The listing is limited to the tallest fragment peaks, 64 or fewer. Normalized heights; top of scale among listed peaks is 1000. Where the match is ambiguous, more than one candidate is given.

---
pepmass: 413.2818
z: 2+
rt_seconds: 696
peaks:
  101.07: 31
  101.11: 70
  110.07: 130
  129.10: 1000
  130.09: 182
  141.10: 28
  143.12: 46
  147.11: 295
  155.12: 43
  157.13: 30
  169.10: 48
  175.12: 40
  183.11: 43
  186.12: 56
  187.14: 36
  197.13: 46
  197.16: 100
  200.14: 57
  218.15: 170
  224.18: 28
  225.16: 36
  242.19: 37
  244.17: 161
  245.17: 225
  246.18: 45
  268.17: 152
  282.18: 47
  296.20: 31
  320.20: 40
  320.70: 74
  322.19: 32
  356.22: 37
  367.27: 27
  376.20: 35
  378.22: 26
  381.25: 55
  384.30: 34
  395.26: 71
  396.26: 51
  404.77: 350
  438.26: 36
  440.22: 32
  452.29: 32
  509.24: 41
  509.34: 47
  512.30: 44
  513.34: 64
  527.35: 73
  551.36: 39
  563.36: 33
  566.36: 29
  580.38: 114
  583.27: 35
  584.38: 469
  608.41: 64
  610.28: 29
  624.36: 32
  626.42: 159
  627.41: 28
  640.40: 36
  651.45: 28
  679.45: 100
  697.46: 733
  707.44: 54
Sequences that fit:
  KAVLPAVK - almost certain
Modifications: none | Explained intensity: 57% | Source protein: PDZ domain-containing protein (Amuc_2107, B2UPN8) | Position in protein: 208-215 | Organism: Akkermansia muciniphila | Measured neutral mass: 824.549 Da
Ion assignments: 147.11: y1; 246.18: y2; 527.35: y5; 626.42: y6; 697.46: y7; 200.14: b2; 509.34: b5; 580.38: b6; 679.45: b7; 129.10: y1-H2O; 130.09: y1-NH3; 396.26: y4-H2O; 183.11: b2-NH3; 282.18: b3-NH3; 395.26: b4-NH3; 563.36: b6-NH3; 101.11: a1; 404.77: precursor-NH3 2+; 268.17: int. PAV; 381.25: int. AVLP

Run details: Material from Akkermansia muciniphila ATCC BAA-835 was analysed. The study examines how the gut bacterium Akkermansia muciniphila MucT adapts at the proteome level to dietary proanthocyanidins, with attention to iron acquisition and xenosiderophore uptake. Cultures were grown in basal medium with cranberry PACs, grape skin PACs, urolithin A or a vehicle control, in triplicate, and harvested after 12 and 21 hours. Enzymatic digestion was performed using trypsin. Instrument: Orbitrap Exploris 480, HCD.